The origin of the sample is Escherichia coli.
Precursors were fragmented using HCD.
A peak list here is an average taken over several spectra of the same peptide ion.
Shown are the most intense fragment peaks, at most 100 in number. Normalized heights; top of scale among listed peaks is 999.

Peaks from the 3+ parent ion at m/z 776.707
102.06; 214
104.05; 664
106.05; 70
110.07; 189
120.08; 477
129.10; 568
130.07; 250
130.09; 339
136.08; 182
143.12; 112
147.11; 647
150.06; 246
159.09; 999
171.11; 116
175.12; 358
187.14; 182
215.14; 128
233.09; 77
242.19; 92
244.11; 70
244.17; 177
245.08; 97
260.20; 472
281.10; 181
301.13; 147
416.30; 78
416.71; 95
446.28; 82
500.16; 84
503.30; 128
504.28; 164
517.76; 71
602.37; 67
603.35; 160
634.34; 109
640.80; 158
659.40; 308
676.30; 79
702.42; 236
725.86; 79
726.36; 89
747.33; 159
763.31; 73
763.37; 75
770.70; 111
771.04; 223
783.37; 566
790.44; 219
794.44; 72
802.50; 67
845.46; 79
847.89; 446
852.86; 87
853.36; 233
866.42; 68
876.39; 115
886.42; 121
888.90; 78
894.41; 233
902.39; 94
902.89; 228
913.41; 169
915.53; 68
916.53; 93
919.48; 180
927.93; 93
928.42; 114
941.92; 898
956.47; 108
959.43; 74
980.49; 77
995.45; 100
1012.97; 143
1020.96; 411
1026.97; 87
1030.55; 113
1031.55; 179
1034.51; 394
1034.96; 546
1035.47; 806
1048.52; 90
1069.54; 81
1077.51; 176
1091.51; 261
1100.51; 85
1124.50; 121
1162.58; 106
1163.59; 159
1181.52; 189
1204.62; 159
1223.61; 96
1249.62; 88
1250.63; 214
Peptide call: RFNREEAFTEGLDEMGWLK 90%
PTMs: none; Formula: C103H154N28O32S; Theoretical neutral mass: 2327.1005 Da; Share of listed intensity explained: 54%; Backbone bonds with an ion: 10 of 18
Peak identities:
102.06: immonium E
104.05: immonium M
120.08: immonium F
129.10: y1-H2O
130.09: y1-NH3
143.12: internal GL-CO
147.11: y1
159.09: immonium W
171.11: internal GL
242.19: y2-H2O
244.11: internal GW
245.08: internal DE
260.20: y2
416.71: b6(2+)
446.28: y3
503.30: y4
634.34: y5
640.80: b10(2+)
725.86: b12(2+)
726.36: b12(2+) M+1
770.70: precursor-H2O(3+)
771.04: precursor-NH3(3+)
783.37: b13(2+)
847.89: b14(2+)
886.42: b7-NH3
913.41: b15(2+)
941.92: b16(2+)
1012.97: y17(2+)
1034.96: b17(2+)
1035.47: b17(2+) M+1
1048.52: y9
1077.51: y18-H2O(2+)
1091.51: b18(2+)